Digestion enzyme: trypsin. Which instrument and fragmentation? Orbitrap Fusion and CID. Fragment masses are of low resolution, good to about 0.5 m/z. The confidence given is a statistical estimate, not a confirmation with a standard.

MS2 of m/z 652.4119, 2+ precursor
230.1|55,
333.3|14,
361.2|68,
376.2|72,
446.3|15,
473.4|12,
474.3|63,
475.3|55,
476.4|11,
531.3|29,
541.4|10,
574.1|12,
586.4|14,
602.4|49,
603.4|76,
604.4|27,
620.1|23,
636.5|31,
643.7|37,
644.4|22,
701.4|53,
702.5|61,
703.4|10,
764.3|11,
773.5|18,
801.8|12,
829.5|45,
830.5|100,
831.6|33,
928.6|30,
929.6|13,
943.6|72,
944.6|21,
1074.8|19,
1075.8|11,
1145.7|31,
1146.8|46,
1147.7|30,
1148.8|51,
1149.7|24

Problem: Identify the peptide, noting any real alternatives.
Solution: (+229.16)-MLGAVQVK(+229.16)
Conf.: 0.99
Alternative assignments: nothing close

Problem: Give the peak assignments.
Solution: a1 = 333.3; b1 = 361.2; y1 = 376.2; a2 = 446.3; b2 = 474.3; b3 = 531.3; y3-17 = 586.4; b4 = 602.4; y3 = 603.4; y3 isotope = 604.4; prec-18^2 = 643.7; prec-17^2 = 644.4; b5 = 701.4; y4 = 702.5; y4 isotope = 703.4; y5 = 773.5; b6 = 829.5; y6 = 830.5; y6 isotope = 831.6; b7 = 928.6; b7 isotope = 929.6; y7 = 943.6; y7 isotope = 944.6

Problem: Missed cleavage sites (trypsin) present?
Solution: No site was missed.

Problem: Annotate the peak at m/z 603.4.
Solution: m/z 603.4, ion y3, the last 3 residues (QVK), charge 1+.